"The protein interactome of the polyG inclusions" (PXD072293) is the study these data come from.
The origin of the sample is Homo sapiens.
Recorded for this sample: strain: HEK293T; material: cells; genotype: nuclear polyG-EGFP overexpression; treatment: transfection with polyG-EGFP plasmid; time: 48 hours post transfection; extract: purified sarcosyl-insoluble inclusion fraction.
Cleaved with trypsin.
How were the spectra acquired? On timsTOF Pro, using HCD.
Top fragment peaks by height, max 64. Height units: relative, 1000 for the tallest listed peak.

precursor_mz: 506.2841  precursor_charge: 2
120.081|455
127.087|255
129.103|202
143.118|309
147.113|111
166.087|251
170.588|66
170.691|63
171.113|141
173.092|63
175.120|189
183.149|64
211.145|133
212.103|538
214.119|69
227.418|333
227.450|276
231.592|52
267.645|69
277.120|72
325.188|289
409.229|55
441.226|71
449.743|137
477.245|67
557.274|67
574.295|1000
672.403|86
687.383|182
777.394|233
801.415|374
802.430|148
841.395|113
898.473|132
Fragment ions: 175.120 (y1+ +R); 477.245 (y4+ +SQS); 574.295 (y5+ +P); 687.383 (y6+ +L); 801.415 (y7+ +N); 898.473 (y8+ +P); 449.743 (y8++); 211.145 (b2+ +LP); 325.188 (b3+ +N); 557.274 (y5-NH3+); 441.226 (y8-NH3++); 183.149 (a2+); 212.103 (int PN)
Suggested sequence: LPNLPSQSR
Chance of being right: 0.99
Modified residues: none; Chemical formula: C43H74N14O14; Theoretical neutral mass: 1010.5509 Da; Backbone bonds with an ion: 6 of 8; From protein: Zinc finger protein 638 (ZNF638, Q14966); Location: 186-194; Species: Homo sapiens; Observed mass: 1010.554 Da; Stretches of unproven order: S6-S8